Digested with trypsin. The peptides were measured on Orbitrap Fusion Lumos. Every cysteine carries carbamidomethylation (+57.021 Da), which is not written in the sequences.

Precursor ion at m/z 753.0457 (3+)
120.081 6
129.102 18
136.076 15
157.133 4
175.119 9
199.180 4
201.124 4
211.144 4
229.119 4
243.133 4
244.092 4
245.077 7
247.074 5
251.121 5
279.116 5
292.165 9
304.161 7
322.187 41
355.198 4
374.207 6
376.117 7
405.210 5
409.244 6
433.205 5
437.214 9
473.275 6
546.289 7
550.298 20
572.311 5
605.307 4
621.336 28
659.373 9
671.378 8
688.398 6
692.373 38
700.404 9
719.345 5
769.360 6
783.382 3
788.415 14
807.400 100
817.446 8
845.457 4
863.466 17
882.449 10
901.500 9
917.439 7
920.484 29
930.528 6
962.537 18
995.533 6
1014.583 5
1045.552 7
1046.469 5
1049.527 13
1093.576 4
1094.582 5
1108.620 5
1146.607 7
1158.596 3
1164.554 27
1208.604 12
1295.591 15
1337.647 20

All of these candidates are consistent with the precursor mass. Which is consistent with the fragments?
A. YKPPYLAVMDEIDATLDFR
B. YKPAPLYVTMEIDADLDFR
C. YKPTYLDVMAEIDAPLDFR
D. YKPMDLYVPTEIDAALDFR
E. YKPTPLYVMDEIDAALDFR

Choice E, YKPTPLYVMDEIDAALDFR. Per candidate, the matched b and y ions number 5 for A, 5 for B, 5 for C, 13 for D and 19 for E.

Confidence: 98%
Assignments:
120.081 → imm F
136.076 → imm Y
175.119 → y1
201.124 → internal ID-CO
211.144 → internal PL
229.119 → internal ID
243.133 → internal EI
245.077 → internal DE
247.074 → internal MD
292.165 → b2
322.187 → y2
374.207 → internal PLY
376.117 → internal MDE
409.244 → internal PTPL
437.214 → y3
473.275 → internal PLYV
550.298 → y4
572.311 → internal PTPLY
621.336 → y5
671.378 → internal PTPLYV
692.373 → y6
700.404 → b6
719.345 → internal PLYVMD
783.382 → b13(2+)
807.400 → y7
845.457 → b7-H2O
863.466 → b7
920.484 → y8
962.537 → b8
1049.527 → y9
1093.576 → b9
1094.582 → b9 iso1
1164.554 → y10
1208.604 → b10
1295.591 → y11
1337.647 → b11